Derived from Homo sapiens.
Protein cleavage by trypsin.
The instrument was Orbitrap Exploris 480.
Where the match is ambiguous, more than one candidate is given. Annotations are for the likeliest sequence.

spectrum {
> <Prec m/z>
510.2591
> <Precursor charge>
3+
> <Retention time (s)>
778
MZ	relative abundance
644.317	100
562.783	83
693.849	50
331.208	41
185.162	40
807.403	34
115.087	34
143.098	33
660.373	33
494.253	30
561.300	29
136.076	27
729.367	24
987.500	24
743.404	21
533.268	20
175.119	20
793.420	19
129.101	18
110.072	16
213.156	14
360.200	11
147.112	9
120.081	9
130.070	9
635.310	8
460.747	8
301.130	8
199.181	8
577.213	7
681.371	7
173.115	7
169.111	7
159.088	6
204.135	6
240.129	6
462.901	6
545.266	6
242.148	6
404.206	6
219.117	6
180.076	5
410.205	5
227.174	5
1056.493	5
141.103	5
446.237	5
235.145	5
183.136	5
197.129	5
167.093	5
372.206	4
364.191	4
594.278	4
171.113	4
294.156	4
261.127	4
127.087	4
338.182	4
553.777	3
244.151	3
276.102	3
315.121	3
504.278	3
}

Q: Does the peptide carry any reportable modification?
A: Yes. Modification entry: carbamidomethylation on H6.

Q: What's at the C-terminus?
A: Arginine (R).

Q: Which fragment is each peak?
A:
644.317 y10^2+
562.783 y9^2+
693.849 y11^2+
331.208 y3
115.087 a2
494.253 y8^2+
136.076 imm(Y)
729.367 y12^2+
987.500 y8
533.268 y5
175.119 y1
793.420 y7
110.072 imm(H)
120.081 imm(F)
635.310 y10-H2O^2+
301.130 int YH
462.901 y11^3+
242.148 b3
446.237 y4
594.278 int VYHH[Carbamidomethyl]
171.113 int AV
553.777 y9-H2O^2+

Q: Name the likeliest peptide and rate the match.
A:
1) AAVYHH[Carbamidomethyl]FISDGVR (0.90)